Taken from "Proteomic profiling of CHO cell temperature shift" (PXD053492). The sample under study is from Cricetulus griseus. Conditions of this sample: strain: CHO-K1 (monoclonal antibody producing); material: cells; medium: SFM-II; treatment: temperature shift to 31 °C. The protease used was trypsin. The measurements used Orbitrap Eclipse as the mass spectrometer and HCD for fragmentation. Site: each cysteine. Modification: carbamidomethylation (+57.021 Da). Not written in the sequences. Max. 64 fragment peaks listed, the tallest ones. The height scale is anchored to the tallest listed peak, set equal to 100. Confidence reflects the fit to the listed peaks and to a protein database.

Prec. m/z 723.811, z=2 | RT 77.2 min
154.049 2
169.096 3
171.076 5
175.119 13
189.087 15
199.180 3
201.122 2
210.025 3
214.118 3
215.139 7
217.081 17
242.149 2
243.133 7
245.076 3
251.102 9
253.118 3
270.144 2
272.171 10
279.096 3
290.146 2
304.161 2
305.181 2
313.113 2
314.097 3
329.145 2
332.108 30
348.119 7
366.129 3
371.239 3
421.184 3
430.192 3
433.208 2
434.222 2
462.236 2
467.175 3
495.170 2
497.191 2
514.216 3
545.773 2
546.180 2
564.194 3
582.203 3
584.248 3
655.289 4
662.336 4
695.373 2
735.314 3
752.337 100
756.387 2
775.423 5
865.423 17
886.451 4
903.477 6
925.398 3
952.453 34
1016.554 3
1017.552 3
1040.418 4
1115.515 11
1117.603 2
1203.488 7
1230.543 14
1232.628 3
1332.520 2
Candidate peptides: {"SEDYSLPAYMDR": "99%"}
Formula: C62H91N15O23S
Share of listed intensity explained: 71%
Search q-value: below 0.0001
Species: Cricetulus griseus
Precursor neutral mass: 1445.607 Da
Stretches of unproven order: S1-E2
Peak assignments:
752.337: y(6)
952.453: y(8)
332.108: b(3)
865.423: y(7)
217.081: b(2)
189.087: a(2)
1230.543: y(10)
175.119: y(1)
1115.515: y(9)
251.102: internal-YS
348.119: internal-DYS-H2O
655.289: y(5)
735.314: y(6)-NH3
366.129: internal-DYS
584.248: y(4)
564.194: b(5)-H2O
314.097: b(3)-H2O
279.096: internal-DY
421.184: y(3)
467.175: a(4)
169.096: internal-PA
245.076: internal-ED
582.203: b(5)
201.122: internal-SL
495.170: b(4)
290.146: y(2)
Probable second peptide in the scan: VNDTIQIDLETGK [z=2] - b(2) 214.118, y(3) 305.181, b(3) 329.145, b(4) 430.192, y(4) 434.222, y(6) 662.336, y(7) 775.423, y(8) 903.477, y(9) 1016.554, y(10) 1117.603, y(11) 1232.628